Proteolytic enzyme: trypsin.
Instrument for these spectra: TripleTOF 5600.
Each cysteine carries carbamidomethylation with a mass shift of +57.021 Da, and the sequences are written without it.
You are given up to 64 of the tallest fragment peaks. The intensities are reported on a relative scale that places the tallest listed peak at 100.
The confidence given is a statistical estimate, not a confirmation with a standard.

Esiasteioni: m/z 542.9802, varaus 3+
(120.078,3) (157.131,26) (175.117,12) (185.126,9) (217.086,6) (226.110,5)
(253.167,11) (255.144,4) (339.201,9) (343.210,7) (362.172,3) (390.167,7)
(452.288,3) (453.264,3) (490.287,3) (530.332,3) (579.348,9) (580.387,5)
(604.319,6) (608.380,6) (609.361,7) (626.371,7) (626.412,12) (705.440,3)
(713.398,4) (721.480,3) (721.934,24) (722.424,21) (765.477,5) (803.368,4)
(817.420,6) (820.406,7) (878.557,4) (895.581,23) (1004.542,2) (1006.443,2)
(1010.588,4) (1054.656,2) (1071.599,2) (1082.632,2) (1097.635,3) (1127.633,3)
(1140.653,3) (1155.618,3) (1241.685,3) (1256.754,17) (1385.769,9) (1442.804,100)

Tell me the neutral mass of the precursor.
The calculation (m/z − 1.00728) × 3 returns 1625.919 Da.

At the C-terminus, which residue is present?
Residue: arginine (R).

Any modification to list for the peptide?
No modifications to list.

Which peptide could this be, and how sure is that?
* AIGEVFDLRPGAIIR	very high

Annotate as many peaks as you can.
1442.804 (y13) | 157.131 (a2) | 895.581 (y8) | 1256.754 (y11) | 175.117 (y1) | 579.348 (y10++) | 339.201 (int PGAI) | 185.126 (b2) | 1385.769 (y12) | 609.361 (y6-NH3) | 765.477 (y7-NH3) | 878.557 (y8-NH3) | 713.398 (y13-NH3++) | 120.078 (immonium F) | 452.288 (int PGAII) | 1140.653 (y10-NH3) | 362.172 (int VFD) | 1155.618 (b11)

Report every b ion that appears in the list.
b2 and b11.